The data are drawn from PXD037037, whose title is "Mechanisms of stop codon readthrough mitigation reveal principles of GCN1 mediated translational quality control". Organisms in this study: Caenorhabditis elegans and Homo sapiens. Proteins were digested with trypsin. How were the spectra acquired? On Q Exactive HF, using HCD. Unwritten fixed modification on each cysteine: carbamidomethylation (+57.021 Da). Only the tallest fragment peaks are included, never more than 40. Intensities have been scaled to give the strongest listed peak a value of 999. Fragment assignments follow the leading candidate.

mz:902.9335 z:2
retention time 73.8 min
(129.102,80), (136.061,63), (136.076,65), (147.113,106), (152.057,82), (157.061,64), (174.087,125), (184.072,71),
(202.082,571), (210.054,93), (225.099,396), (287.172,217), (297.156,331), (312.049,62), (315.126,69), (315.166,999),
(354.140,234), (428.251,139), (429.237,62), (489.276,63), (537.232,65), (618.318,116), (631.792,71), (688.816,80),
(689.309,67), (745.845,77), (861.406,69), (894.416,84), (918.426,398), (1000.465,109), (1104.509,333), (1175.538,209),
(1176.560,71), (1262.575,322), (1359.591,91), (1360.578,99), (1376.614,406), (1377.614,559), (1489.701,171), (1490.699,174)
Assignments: 147.11: y1 +K; 489.28: y4 +REG; 618.32: y5 +E; 861.41: y7 +NE; 918.43: y8 +G; 1104.51: y9 +W; 1175.54: y10 +A; 1262.58: y11 +S; 631.79: y11²⁺; 1377.61: y12 +N(deam); 689.31: y12²⁺; 1490.70: y13 +I; 745.85: y13²⁺; 202.08: b2 +NS; 315.17: b3 +L; 428.25: b4 +I; 129.10: y1-H2O; 1359.59: y12-H2O; 1360.58: y12-NH3; 184.07: b2-H2O; 297.16: b3-H2O; 174.09: a2; 287.17: a3; 894.42: precursor-NH3²⁺; 429.24: internal SLIN(deam)
Proposed peptide: NSLIN(deam)SAWGNEEREGK
Match probability: 85%
Competing matches: NSLINSAWGNEEREGK isolated at M+1 (15%)
Elemental formula: C75H117N23O29 | Mass error: +7.6 ppm | Explained intensity: 73% | Bonds covered: 11 of 15 | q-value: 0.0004 | Protein match: 32 kDa GBP (lec-2, Q20684) | Protein positions: 1172-1187 | Taxon: Caenorhabditis elegans | Residues the ladder does not order: N1-S2, N10-E11, R13-G15